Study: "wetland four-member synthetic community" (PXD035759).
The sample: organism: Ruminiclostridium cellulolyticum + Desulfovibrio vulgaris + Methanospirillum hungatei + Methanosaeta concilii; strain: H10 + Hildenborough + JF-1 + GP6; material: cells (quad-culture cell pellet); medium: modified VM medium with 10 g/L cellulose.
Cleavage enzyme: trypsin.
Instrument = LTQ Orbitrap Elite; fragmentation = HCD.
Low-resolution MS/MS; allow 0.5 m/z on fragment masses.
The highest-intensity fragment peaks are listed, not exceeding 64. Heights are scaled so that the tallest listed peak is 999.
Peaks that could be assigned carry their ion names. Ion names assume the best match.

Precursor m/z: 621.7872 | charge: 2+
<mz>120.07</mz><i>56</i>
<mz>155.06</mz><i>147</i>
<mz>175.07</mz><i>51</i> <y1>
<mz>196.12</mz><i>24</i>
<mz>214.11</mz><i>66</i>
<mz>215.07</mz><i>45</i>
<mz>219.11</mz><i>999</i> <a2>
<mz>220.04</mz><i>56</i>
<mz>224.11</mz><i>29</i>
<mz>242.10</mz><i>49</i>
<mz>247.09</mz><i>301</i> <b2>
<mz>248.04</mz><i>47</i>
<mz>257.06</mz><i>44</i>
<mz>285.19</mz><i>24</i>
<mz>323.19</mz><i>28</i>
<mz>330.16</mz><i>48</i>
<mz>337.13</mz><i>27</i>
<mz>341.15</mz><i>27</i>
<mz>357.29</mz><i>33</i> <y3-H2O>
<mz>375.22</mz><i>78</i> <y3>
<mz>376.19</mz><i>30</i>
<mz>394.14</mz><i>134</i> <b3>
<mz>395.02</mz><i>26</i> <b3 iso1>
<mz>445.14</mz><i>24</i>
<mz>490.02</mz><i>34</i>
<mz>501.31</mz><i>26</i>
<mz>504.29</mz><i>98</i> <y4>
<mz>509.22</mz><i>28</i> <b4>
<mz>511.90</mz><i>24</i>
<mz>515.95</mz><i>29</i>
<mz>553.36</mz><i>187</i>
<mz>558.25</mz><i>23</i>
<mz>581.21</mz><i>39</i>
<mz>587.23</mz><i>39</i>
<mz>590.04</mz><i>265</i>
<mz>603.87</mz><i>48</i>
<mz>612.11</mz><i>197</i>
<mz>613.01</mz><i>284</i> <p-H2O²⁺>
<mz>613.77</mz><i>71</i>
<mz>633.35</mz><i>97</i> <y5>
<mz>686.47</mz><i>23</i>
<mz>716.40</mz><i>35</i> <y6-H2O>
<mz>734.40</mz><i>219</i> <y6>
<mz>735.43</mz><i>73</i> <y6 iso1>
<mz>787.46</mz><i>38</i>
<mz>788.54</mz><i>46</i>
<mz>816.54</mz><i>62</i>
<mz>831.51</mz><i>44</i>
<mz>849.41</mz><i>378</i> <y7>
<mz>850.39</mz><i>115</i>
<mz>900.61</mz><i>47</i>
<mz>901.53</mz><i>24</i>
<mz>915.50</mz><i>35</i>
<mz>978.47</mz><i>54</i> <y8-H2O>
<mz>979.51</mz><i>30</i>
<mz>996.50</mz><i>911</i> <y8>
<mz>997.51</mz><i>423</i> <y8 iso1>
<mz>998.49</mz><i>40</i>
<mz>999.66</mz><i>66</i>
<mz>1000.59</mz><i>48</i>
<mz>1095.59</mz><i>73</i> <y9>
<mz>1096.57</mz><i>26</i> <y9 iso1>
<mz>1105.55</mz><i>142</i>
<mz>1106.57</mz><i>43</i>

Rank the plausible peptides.
M[Oxidation]VFDTEESIR [99%]